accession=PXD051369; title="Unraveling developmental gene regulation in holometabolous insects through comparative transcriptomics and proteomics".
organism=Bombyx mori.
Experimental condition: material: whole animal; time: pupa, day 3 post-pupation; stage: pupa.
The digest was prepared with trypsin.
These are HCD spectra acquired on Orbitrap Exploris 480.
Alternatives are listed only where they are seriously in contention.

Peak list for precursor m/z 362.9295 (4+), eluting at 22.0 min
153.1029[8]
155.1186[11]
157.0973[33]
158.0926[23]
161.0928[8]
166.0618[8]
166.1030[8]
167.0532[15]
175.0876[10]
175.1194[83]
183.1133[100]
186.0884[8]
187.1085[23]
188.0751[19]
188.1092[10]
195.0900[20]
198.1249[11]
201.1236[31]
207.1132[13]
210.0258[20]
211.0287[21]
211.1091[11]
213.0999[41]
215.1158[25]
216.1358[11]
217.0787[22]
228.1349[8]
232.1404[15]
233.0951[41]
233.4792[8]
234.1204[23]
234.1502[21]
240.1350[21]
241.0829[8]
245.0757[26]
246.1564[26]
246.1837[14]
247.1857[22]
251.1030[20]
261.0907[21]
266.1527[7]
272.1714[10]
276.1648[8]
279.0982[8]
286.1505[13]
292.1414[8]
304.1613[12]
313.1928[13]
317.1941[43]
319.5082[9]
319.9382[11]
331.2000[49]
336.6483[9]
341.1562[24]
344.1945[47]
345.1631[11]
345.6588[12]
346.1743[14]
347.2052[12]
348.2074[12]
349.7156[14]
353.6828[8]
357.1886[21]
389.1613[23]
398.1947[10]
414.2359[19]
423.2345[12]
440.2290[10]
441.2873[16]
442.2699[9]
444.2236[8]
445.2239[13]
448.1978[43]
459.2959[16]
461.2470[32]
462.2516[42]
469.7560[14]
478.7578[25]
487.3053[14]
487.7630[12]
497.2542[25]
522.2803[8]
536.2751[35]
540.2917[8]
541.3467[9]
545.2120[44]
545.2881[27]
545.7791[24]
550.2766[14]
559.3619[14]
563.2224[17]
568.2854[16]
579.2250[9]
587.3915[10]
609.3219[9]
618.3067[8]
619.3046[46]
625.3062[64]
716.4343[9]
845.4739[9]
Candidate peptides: {"MEVDEEEKKPSK": "99%"}
Formula: C60H101N15O24S | Calculated monoisotopic mass: 1447.6865 Da | Share of listed intensity explained: 18% | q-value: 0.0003 | Precursor neutral mass: 1447.689 Da | Residues whose order the peaks leave open: M1-E2, V3-D4, P10-K12
Interpreted peaks: 331.2000: y3 | 233.0951: a2 | 536.2751: y9-H2O(2+) | 157.0973: y3-H2O(2+) | 478.7578: y8-H2O(2+) | 261.0907: b2 | 414.2359: y7-H2O(2+) | 441.2873: y4-H2O | 459.2959: y4 | 349.7156: y6-H2O(2+) | 313.1928: y3-H2O | 423.2345: y7(2+) | 487.7630: y8(2+) | 216.1358: y2-H2O | 587.3915: y5 | 716.4343: y6 | 442.2699: y4-NH3 | 845.4739: y7 | 166.1030: y3(2+)